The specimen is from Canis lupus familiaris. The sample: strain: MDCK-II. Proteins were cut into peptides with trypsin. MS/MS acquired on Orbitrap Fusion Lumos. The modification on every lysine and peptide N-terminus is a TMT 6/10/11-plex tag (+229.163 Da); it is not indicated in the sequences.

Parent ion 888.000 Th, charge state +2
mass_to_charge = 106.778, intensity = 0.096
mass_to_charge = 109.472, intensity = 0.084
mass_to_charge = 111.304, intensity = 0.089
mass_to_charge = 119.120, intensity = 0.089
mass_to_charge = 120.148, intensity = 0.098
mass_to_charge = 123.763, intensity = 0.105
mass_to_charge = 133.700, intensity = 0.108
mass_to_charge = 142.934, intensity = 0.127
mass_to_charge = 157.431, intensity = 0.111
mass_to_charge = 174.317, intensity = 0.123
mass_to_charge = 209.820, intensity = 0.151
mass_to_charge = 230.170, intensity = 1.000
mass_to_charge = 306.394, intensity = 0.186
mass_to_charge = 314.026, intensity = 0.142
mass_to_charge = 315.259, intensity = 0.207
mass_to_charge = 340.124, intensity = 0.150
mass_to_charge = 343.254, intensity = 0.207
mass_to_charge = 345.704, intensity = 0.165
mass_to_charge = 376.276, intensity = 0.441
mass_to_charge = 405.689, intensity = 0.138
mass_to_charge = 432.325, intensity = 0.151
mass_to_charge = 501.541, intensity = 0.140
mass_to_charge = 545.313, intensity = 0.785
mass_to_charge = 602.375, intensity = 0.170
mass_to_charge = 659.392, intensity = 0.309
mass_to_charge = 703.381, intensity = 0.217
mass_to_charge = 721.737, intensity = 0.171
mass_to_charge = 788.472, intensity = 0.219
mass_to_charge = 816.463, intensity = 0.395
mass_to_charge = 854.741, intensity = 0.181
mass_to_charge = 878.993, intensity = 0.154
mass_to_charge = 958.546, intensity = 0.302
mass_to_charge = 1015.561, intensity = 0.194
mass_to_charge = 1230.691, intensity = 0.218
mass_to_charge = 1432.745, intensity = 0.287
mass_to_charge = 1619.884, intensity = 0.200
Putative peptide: ISDTGLAAGTGPEK - 99%
Calculated monoisotopic mass: 1773.9878 Da; Share of listed intensity explained: 65%; Backbone bonds with an ion: 9 of 13
Labelled peaks:
  230.170 cleaved tag
  315.259 a1
  343.254 b1
  376.276 y1
  545.313 b3
  602.375 y3
  659.392 y4
  703.381 b5
  788.472 a6
  816.463 b6
  878.993 parent-H2O²⁺
  958.546 b8
  1015.561 b9
  1230.691 y11
  1432.745 y13